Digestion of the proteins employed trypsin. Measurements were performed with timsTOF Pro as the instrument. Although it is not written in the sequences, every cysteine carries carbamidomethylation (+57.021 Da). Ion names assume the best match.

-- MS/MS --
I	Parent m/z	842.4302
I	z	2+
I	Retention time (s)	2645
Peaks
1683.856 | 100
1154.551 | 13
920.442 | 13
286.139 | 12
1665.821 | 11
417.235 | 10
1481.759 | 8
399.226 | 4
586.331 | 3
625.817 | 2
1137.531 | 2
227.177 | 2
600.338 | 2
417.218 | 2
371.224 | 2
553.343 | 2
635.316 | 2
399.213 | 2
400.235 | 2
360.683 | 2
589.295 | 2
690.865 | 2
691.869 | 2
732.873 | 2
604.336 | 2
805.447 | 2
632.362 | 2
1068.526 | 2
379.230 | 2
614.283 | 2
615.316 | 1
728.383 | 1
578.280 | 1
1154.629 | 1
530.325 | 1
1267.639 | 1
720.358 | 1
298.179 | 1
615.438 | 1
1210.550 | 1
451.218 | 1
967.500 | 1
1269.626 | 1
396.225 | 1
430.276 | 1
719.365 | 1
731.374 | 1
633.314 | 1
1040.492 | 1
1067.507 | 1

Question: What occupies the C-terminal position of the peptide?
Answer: K, that is, lysine.

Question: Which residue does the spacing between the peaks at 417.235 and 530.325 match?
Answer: The distance between the peaks is 113.090, which fits the residue mass of leucine or isoleucine (L/I), 113.084.

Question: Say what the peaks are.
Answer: y5 at 604.336; y6 at 719.365; y8 at 920.442; y9 at 1067.507; y10 at 1154.551; y11 at 1267.639; y12²⁺ at 690.865; y13 at 1481.759; b4 at 417.235; b5 at 530.325; y5-H2O at 586.331; y10-NH3 at 1137.531; y11-NH3²⁺ at 625.817; y13-NH3²⁺ at 732.873; b3-H2O at 286.139; b4-H2O at 399.226; precursor at 1683.856

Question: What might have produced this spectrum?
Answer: TTTIISFSNDETARK
Confidence in the match: 99%

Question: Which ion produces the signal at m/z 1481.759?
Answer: The peak at m/z 1481.759 comes from y13, that is, the last 13 residues (TIISFSNDETARK), charge 1+.

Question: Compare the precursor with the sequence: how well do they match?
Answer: Since the calculated m/z is 842.4310, the error works out to -1.0 ppm.